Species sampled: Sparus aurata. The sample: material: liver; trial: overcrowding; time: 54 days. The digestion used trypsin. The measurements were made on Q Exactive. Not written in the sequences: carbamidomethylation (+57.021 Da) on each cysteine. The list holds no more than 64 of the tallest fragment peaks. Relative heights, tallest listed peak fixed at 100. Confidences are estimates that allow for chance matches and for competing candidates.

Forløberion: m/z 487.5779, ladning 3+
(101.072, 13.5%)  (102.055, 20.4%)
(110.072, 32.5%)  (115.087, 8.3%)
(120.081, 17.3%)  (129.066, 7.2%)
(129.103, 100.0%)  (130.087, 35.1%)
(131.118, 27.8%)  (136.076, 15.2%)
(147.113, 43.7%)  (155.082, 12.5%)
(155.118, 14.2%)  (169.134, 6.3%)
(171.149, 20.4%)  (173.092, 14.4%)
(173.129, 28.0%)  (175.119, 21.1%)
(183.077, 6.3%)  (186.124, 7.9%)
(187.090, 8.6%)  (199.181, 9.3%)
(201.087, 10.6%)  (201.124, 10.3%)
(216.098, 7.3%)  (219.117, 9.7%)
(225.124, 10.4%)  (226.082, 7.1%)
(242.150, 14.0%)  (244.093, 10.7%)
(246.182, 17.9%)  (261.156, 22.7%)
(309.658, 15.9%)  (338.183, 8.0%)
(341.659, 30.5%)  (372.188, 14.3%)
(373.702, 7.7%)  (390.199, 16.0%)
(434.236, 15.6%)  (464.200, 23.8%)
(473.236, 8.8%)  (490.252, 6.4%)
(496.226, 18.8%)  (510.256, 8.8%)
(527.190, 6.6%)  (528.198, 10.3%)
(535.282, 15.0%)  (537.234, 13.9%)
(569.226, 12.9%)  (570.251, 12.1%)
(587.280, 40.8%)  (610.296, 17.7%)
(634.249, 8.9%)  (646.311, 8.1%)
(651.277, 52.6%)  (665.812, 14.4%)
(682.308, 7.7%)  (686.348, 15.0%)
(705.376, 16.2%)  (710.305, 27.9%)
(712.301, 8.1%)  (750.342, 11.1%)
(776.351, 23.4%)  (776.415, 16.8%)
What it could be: {"LQAENEASKDEVK": "almost certain, 99%"}
PTMs: none | Chemical formula: C60H101N17O25 | Share of listed intensity explained: 30% | Backbone bonds with an ion: 7 of 12 | Measured neutral mass: 1459.712 Da
Ion assignments:
- 129.10: y1-18
- 147.11: y1
- 130.09: y1-17
- 102.06: imm. E
- 246.18: y2
- 610.30: y11(2+)
- 776.42: y7
- 705.38: y6
- 665.81: y12-17(2+)
- 242.15: b2
- 101.07: imm. Q
- 225.12: b2-17
- 510.26: y9(2+)
- 490.25: y4